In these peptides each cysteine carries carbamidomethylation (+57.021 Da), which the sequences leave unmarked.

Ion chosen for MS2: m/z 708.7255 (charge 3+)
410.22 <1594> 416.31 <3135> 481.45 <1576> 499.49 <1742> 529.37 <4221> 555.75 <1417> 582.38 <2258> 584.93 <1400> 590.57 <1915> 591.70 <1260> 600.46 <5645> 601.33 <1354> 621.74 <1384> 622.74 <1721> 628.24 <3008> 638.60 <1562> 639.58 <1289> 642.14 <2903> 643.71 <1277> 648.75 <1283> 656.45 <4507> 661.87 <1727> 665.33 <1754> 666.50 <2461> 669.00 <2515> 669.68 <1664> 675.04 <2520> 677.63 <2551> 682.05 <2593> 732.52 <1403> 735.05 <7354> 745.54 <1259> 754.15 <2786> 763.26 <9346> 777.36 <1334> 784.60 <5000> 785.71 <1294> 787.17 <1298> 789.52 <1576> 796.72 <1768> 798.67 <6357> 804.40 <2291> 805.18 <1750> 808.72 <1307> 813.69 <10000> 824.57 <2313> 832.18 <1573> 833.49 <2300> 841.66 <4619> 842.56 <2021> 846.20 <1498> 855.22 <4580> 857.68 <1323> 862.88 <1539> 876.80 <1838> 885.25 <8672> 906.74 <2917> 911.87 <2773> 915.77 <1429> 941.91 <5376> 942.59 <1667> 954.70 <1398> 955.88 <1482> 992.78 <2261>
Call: AAVASVT(+27.99)PEKQATELALLQR (tentative); AAVASVTPEKQAT(+27.99)ELALLQR (doubtful)
The doubt is over which residue is modified.
Peak annotations for the leading candidate:
813.69  y(14)^2
763.26  b(15)^2
798.67  b(16)^2
600.46  y(5)
941.91  y(17)^2
855.22  b(17)^2
529.37  y(4)
416.31  y(3)
628.24  b(7)
906.74  y(16)^2
642.14  b(13)^2
911.87  b(18)^2
824.57  y(7)-H2O
582.38  y(5)-H2O or b(12)-H2O^2
555.75  b(11)^2
601.33  y(5) 13C

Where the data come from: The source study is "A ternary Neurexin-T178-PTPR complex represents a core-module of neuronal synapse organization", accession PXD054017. The study covers Mus musculus and Rattus norvegicus. Experimental condition: material: brain membrane fraction; genotype: NRX3 knockout; treatment: affinity purification with anti-NRX3; method: Orbitrap Elite, CID top10. Cleavage enzyme: trypsin. How were the ions fragmented? By CID. Low-resolution MS/MS; allow 0.5 m/z on fragment masses.